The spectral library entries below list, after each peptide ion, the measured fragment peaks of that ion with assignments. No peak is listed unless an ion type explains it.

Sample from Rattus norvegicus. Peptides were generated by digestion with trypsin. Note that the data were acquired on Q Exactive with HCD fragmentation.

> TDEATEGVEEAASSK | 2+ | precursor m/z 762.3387
147.112 ... 105 <y1>
155.081 ... 37 <internal AT-H2O>
173.092 ... 46 <internal AT>
183.076 ... 35 <internal EA-H2O>
189.087 ... 221 <a2>
199.072 ... 41 <b2-H2O>
201.085 ... 80 <internal EA>
213.086 ... 34 <internal TE-H2O>
217.081 ... 718 <b2>
231.097 ... 46 <internal TE>
234.144 ... 149 <y2>
245.077 ... 164 <internal DE>
288.118 ... 39 <internal TEG>
316.112 ... 220 <internal DEA>
321.176 ... 324 <y3>
328.115 ... 66 <b3-H2O>
346.124 ... 536 <b3>
392.212 ... 257 <y4>
399.149 ... 66 <b4-H2O>
417.161 ... 168 <b4>
463.250 ... 252 <y5>
500.198 ... 49 <b5-H2O>
518.208 ... 45 <b5>
545.253 ... 40 <y11-H2O++>
574.286 ... 43 <y6-H2O>
592.290 ... 181 <y6>
629.239 ... 49 <b6-H2O>
703.318 ... 43 <y7-H2O>
721.337 ... 541 <y7>
820.408 ... 227 <y8>
877.423 ... 999 <y9>
1006.467 ... 574 <y10>
1089.503 ... 43 <y11-H2O>
1107.512 ... 691 <y11>
1178.556 ... 262 <y12>
1290.572 ... 40 <y13-NH3>
1307.587 ... 112 <y13>
Confidence in the match: confident

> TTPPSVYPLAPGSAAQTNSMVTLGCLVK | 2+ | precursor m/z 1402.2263
185.092 ... 42 <b2-H2O>
282.144 ... 266 <b3-H2O>
282.180 ... 76 <internal PLA>
381.213 ... 374 <internal PPSV>
519.297 ... 179 <y5>
544.277 ... 599 <internal PPSVY>
565.299 ... 110 <b6-H2O>
583.306 ... 127 <b6>
632.379 ... 69 <y6>
728.362 ... 283 <b7-H2O>
733.425 ... 211 <y7>
746.370 ... 286 <b7>
832.499 ... 75 <y8>
888.950 ... 141 <y18++>
956.500 ... 75 <b9>
1009.529 ... 136 <b10-H2O>
1027.549 ... 187 <b10>
1029.530 ... 121 <y21++>
1050.561 ... 90 <y10>
1164.605 ... 65 <y11>
1265.659 ... 101 <y12>
1301.185 ... 518 <y26++>
1301.675 ... 999 <y26++ isotope>
1393.708 ... 86 <y13>
1464.744 ... 104 <y14>
1465.746 ... 115 <y14 isotope>
1535.790 ... 61 <y15>
1759.891 ... 90 <y18-NH3>
1776.893 ... 948 <y18>
1847.941 ... 161 <y19>
1848.934 ... 212 <y19 isotope>
2041.036 ... 69 <y21-NH3>
2058.087 ... 516 <y21>
2221.135 ... 144 <y22>
Confidence in the match: confident

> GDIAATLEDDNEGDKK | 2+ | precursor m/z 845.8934
143.081 ... 38 <internal AA>
147.112 ... 84 <y1>
173.056 ... 42 <b2>
185.128 ... 137 <internal IA>
187.144 ... 136 <internal TL-CO>
215.139 ... 58 <internal TL>
244.093 ... 116 <internal NE>
244.128 ... 48 <internal DK>
258.145 ... 136 <a3>
275.207 ... 305 <y2>
286.139 ... 858 <b3>
329.181 ... 141 <a4>
357.176 ... 398 <b4>
357.216 ... 42 <internal IAAT>
390.232 ... 38 <y3>
400.219 ... 153 <a5>
428.211 ... 194 <b5>
447.254 ... 241 <y4>
501.265 ... 56 <a6>
511.249 ... 199 <b6-H2O>
529.260 ... 154 <b6>
576.300 ... 98 <y5>
581.765 ... 93 <y10++>
624.332 ... 113 <b7-H2O>
632.289 ... 114 <y11++>
658.808 ... 46 <y12-H2O++>
667.804 ... 137 <y12++>
673.320 ... 42 <y6-NH3>
690.342 ... 290 <y6>
694.317 ... 90 <y13-H2O++>
703.324 ... 50 <y13++>
759.869 ... 43 <y14++>
805.366 ... 358 <y7>
836.888 ... 103 <p-H2O++>
837.376 ... 100 <p-NH3++>
903.359 ... 50 <y8-NH3>
920.391 ... 387 <y8>
1031.425 ... 220 <y9-H2O>
1049.435 ... 803 <y9>
1145.502 ... 111 <y10-NH3>
1162.521 ... 637 <y10>
1245.564 ... 52 <y11-H2O>
1246.550 ... 95 <y11-NH3>
1263.569 ... 999 <y11>
1316.595 ... 179 <y12-H2O>
1334.605 ... 699 <y12>
1405.642 ... 235 <y13>
Confidence in the match: confident

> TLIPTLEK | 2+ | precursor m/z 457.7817
147.112 ... 118 <y1>
187.144 ... 999 <a2>
215.139 ... 613 <b2>
258.144 ... 113 <y2-H2O>
276.154 ... 88 <y2>
294.181 ... 325 <internal IPT-H2O>
312.191 ... 84 <internal IPT>
389.238 ... 170 <y3>
441.233 ... 164 <internal PTLE>
490.292 ... 97 <y4>
569.326 ... 63 <y5-H2O>
587.342 ... 849 <y5>
700.425 ... 367 <y6>
Confidence in the match: confident